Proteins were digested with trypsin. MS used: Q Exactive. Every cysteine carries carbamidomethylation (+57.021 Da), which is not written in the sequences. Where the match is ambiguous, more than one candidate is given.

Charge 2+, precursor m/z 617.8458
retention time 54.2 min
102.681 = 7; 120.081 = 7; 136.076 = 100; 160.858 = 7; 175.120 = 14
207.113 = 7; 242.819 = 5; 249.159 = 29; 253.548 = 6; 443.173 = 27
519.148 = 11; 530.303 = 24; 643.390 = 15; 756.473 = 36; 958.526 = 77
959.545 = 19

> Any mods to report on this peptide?
Negative.

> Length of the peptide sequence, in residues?
It contains 11 residues.

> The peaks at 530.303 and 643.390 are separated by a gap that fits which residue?
The interval measures 113.087 and matches leucine or isoleucine (L/I), residue mass 113.084.

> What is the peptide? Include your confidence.
IYSDLIGNIAR (0.99)

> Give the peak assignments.
136.076 is Y immonium | 175.120 is y1 | 249.159 is a2 | 530.303 is y5 | 643.390 is y6 | 756.473 is y7 | 958.526 is y9